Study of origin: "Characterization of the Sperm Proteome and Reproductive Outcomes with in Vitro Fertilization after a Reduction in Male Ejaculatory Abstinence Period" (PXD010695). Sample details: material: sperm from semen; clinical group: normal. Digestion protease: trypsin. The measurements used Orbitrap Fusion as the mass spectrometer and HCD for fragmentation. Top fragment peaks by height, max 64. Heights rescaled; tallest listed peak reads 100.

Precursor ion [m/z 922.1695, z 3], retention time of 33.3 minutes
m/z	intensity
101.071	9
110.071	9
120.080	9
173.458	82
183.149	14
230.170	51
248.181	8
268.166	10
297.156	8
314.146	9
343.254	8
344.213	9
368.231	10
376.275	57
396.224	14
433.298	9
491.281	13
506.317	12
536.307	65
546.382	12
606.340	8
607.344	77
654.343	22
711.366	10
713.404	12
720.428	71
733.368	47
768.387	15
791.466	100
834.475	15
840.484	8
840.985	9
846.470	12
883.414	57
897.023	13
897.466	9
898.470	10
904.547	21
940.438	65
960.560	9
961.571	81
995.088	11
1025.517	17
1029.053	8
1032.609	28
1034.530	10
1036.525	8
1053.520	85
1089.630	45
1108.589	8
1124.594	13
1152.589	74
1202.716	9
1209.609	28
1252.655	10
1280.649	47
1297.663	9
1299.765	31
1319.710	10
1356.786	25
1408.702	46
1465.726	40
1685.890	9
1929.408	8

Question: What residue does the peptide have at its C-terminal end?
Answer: Lysine, symbol K.

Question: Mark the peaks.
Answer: 376.28: y1+ +K[+229.1629]; 536.31: y2+ +C[+57.0215]; 607.34: y3+ +A; 720.43: y4+ +L; 791.47: y5+ +A; 904.55: y6+ +I; 961.57: y7+ +G; 1032.61: y8+ +A; 1089.63: y9+ +G; 1202.72: y10+ +L; 1299.77: y11+ +P; 1356.79: y12+ +G; 344.21: b1+ +[+229.1629]-N; 491.28: b2+ +F; 654.34: b3+ +Y; 711.37: b4+ +G; 768.39: b5+ +G; 883.41: b6+ +N[+0.9840]; 940.44: b7+ +G; 1053.52: b8+ +I; 1152.59: b9+ +V; 1209.61: b10+ +G; 1280.65: b11+ +A; 1408.70: b12+ +Q; 1465.73: b13+ +G; 1124.59: a9+; 1252.66: a11+; 268.17: internal-GPL; 314.15: internal-GAQG; 396.22: internal-QGPL; 101.07: Imm-Q; 120.08: Imm-F; 230.17: intact tag

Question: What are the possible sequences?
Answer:
* [+229.1629]-NFYGGN[+0.9840]GIVGAQGPLGAGIALAC[+57.0215]K[+229.1629]: very strong

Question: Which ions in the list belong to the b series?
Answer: b1, b2, b3, b4, b5, b6, b7, b8, b9, b10, b11, b12 and b13.

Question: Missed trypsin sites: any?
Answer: No missed sites.